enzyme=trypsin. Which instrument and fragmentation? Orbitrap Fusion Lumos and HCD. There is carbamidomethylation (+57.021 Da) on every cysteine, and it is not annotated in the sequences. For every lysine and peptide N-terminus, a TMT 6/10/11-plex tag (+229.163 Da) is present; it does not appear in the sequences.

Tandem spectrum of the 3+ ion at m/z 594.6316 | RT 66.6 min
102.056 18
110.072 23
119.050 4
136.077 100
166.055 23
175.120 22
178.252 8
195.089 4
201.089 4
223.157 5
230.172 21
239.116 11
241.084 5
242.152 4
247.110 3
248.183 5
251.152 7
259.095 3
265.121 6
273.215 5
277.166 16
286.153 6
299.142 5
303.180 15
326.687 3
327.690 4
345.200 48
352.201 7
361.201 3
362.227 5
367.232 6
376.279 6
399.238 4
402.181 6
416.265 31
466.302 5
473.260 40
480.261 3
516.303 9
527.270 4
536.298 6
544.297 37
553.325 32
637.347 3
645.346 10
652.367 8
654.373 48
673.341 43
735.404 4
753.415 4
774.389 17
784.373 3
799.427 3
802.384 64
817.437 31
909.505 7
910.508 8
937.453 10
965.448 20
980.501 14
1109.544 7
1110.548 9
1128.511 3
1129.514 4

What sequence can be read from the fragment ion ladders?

The neutral mass of the precursor (m/z 594.6316, 3+) is 1780.873 Da.

Starting from water plus a proton (19.018), the y series reads from the C-terminus:
y1 175.120: +156.102 = R
y2 303.180: +128.060 = Q
y3 416.265: +113.085 = L/I
y4 553.325: +137.060 = H
y5 654.373: +101.048 = T
y6 817.437: +163.064 = Y
y7 980.501: +163.064 = Y
y8 1109.544: +129.043 = E
Spacing between the final y ion and MH+: 672.34 = an unresolved gap

b ladder from the N-terminus, baseline proton = 1.007:
b1 345.200: +344.193 = maybe D, after taking off the terminal +229.16
b2 473.260: +128.060 = Q
b3 544.297: +71.037 = A
b4 673.341: +129.044 = E
b5 802.384: +129.043 = E
b6 965.448: +163.064 = Y
b7 1128.511: +163.063 = Y

These steps get as far as <gap 344.193>QAEEYYTHLQR, leaving the gaps open. I and L are not distinguished.

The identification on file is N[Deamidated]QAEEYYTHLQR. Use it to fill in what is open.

[TMT6plex]-N[Deamidated] accounts for the 344.193 gap (calc. 344.190).
Peptide mass: 1780.858 Da (calculated).

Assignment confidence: 0.98
Explained peaks: 175.120 y1; 303.180 y2; 416.265 y3; 553.325 y4; 277.166 y4++; 654.373 y5; 327.690 y5++; 817.437 y6; 980.501 y7; 1109.544 y8; 345.200 b1; 473.260 b2; 544.297 b3; 673.341 b4; 802.384 b5; 965.448 b6; 1128.511 b7; 286.153 y2-NH3; 399.238 y3-NH3; 536.298 y4-NH3; 637.347 y5-NH3; 799.427 y6-H2O; 527.270 b3-NH3; 784.373 b5-H2O; 516.303 a3; 645.346 a4; 774.389 a5; 937.453 a6; 201.089 int(AE); 223.157 int(HL-CO); 239.116 int(TH); 241.084 int(EE-H2O); 242.152 int(LQ); 247.110 int(YT-H2O); 251.152 int(HL); 259.095 int(EE); 265.121 int(YT); 352.201 int(THL); 402.181 int(YTH); 480.261 int(THLQ); 102.056 imm(E); 110.072 imm(H); 136.077 imm(Y); 230.172 cleaved tag; 1110.548 y8 M+1; 1129.514 b7 M+1